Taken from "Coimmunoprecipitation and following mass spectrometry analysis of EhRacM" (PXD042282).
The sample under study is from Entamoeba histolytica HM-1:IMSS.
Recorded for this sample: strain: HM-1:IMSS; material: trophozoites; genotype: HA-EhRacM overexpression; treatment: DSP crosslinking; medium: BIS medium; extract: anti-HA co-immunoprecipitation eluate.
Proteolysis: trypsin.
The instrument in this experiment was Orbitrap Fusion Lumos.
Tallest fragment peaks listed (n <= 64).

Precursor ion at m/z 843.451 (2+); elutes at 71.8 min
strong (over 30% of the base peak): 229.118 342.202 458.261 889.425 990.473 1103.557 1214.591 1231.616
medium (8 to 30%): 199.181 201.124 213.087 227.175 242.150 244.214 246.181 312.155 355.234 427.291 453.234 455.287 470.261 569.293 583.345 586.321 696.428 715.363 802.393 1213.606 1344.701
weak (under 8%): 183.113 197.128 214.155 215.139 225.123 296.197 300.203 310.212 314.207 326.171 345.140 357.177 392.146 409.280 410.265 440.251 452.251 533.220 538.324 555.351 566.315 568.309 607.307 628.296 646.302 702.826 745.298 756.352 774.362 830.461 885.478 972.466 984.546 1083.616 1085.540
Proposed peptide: LDLLQLTSSEQPDVK
Match probability: 0.99
Other candidates: nothing close
Chemical formula: C73H124N18O27; Monoisotopic mass: 1684.8883 Da; Matched intensity: 87%; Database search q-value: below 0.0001; From protein: V-type proton ATPase subunit H (EHI_068750, C4LU65); Residues: 409-423; Organism: Entamoeba histolytica; Order taken from the database: L1-D2, P12-D13, V14-K15
Peak annotations: 342.202 b3, 458.261 y4, 990.473 y9, 1103.557 y10, 229.118 b2, 889.425 y8, 1231.616 y11, 1214.591 y11-17, 246.181 y2, 242.150 LQ internal, 355.234 LLQ internal, 470.261 DLLQ internal, 455.287 b4, 802.393 y7, 583.345 b5, 569.293 y5-17, 213.087 PD internal, 201.124 a2, 227.175 LL internal, 1344.701 y12, 427.291 a4, 715.363 y6, 586.321 y5, 312.155 PDV internal, 199.181 LL-28 internal, 1213.606 y11-18, 696.428 b6, 214.155 LQ-28 internal, 568.309 y5-18, 314.207 a3, 1085.540 y10-18, 215.139 LT internal, 607.307 y11-18^2+, 440.251 y4-18, 345.140 SEQ internal, 566.315 b5-17, 197.128 LT-18 internal, 555.351 a5, 972.466 y9-18
Likely also present: EFDIVVVGGGPSGLAAAK (2+, m/z 843.96): 392.146 b3, 885.478 y11, 984.546 y12, 1083.616 y13